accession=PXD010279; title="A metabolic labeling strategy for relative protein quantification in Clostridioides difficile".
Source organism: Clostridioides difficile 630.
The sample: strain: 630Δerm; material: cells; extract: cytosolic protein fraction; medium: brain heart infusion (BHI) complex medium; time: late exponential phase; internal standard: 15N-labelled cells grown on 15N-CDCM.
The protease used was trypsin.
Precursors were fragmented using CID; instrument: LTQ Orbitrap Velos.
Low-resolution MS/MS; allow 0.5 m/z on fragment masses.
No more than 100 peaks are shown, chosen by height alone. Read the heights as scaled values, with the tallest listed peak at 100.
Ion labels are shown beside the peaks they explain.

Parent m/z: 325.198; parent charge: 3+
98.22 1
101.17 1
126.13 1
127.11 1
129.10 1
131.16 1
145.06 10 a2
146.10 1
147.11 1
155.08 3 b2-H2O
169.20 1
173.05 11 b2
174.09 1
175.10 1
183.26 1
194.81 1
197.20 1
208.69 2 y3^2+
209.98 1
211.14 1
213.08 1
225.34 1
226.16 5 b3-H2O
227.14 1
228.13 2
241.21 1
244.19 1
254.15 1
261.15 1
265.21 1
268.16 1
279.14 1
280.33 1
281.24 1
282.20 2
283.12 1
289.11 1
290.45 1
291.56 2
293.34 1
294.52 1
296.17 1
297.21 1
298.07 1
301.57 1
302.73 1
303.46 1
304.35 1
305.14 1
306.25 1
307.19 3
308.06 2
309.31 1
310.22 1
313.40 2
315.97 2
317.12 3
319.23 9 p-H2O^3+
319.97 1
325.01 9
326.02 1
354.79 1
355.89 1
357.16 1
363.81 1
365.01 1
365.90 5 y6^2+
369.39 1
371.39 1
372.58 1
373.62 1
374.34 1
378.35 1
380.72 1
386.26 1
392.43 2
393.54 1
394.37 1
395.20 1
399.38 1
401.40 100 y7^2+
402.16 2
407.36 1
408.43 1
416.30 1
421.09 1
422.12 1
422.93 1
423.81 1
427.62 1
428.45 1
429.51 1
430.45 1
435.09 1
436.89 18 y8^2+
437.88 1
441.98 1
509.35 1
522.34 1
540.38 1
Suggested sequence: TAASNILKR (confidence 0.99)
Mods: none
Molecular formula: C41H76N14O13
Calculated mass: 972.5716 Da
Explained intensity: 70%
Protein: N-acetylmuramoyl-L-alanine amidase,autolysin cwp6 (cwp6, Q183L9)
Location: 594-602
Order not shown by the fragments: S4-I6, L7-R9